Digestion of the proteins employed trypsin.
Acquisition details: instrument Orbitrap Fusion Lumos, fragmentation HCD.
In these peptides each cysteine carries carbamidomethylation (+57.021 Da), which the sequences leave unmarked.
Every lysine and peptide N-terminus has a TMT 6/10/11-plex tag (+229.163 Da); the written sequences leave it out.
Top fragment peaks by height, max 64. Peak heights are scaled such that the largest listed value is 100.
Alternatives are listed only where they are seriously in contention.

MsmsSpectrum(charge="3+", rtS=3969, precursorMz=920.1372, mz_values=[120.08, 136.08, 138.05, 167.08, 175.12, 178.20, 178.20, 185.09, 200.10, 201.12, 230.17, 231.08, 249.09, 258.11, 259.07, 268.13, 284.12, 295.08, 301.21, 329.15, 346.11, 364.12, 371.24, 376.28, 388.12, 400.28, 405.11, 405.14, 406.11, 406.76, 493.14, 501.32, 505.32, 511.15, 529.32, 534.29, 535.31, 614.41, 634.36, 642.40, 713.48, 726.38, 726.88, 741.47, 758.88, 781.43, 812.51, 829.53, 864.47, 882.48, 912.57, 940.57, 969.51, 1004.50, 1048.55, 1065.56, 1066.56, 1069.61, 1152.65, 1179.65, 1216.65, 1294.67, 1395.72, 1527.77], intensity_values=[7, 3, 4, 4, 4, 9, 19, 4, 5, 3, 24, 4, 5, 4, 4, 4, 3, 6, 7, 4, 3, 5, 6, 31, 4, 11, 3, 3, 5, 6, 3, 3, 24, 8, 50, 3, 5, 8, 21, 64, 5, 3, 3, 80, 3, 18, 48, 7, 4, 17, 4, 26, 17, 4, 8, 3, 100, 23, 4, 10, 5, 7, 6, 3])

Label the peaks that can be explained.
376.28	y1 +K
505.32	y2 +E
634.36	y3 +E
781.43	y4 +F
882.48	y5 +T
969.51	y6 +S
1066.56	y7 +P
1179.65	y8 +L
1294.67	y9 +D
1395.72	y10 +T
301.21	b1 +A
400.28	b2 +V
529.32	b3 +E
642.40	b4 +I
741.47	b5 +V
812.51	b6 +A
940.57	b7 +Q
1069.61	b8 +E
1216.65	b9 +M[+15.9949]
864.47	y5-H2O
1048.55	y7-H2O
1152.65	b9-CH4SO
501.32	a3
614.41	a4
713.48	a5
912.57	a7
167.08	internal-PS-H2O
185.09	internal-PS
200.10	internal-AQ
231.08	internal-M[+15.9949]T-H2O
249.09	internal-M[+15.9949]T
258.11	internal-QE
295.08	internal-M[+15.9949]M[+15.9949]
329.15	internal-AQE
346.11	internal-M[+15.9949]TD-H2O
364.12	internal-M[+15.9949]TD
405.14	internal-QEM[+15.9949]
511.15	internal-M[+15.9949]M[+15.9949]TD
120.08	immonium F
230.17	whole tag

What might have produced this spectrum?
AVEIVAQEM[+15.9949]M[+15.9949]TDLPSTFEEK [99%]